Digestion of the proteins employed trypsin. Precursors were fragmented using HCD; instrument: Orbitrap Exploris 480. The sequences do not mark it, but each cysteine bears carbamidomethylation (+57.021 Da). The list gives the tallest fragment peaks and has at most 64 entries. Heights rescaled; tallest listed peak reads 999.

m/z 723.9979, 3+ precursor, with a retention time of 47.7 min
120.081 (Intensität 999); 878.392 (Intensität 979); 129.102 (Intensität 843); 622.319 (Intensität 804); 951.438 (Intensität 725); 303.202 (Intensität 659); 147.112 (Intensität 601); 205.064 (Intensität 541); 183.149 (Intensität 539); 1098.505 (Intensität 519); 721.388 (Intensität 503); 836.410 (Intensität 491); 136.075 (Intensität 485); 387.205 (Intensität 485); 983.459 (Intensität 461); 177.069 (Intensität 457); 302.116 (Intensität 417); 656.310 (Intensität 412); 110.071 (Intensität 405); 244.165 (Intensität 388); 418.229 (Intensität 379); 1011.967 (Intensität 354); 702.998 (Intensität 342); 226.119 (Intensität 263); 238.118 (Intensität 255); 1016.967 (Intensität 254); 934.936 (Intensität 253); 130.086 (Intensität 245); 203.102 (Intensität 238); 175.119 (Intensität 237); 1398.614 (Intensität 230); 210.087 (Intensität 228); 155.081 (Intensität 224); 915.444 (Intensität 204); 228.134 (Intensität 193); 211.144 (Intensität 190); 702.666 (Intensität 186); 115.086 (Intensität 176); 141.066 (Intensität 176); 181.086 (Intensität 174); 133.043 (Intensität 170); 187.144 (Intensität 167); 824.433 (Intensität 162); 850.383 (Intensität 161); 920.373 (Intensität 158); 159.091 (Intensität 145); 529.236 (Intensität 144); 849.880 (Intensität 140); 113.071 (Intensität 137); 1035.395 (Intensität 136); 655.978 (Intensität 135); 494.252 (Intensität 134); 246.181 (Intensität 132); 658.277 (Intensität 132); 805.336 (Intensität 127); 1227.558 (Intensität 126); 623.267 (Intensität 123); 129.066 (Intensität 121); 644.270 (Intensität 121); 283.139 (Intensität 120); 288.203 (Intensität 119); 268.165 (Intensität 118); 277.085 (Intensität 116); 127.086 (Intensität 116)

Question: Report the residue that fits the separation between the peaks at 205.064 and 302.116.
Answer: The gap amounts to 97.052; the matching residue is proline (P) at residue mass 97.053.

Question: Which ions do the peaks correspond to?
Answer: 147.112 = y1, 246.181 = y2, 303.202 = y3, 418.229 = y4, 622.319 = y6, 721.388 = y7, 836.410 = y8, 951.438 = y9, 1098.505 = y10, 1227.558 = y11, 1398.614 = y13, 849.880 = y16++, 878.392 = y17++, 934.936 = y18++, 983.459 = y19++, 655.978 = y19+++, 1011.967 = y20++, 205.064 = b2, 302.116 = b3, 644.270 = b7, 129.102 = y1-H2O, 130.086 = y1-NH3, 141.066 = b2-CH4SO, 238.118 = b3-CH4SO, 177.069 = a2, 702.666 = prec-CH4SO+++, 127.086 = internal-GP-CO, 155.081 = internal-GP, 183.149 = internal-PL-CO, 211.144 = internal-PL, 228.134 = internal-LGG, 268.165 = internal-GPL, 120.081 = immonium F, 702.998 = prec-CH4SO+++ iso1, 850.383 = y16++ iso1

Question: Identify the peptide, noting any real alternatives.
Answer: M[+15.9949]GPLGGDKGNEFDDVGFDGVK
Confidence: 0.99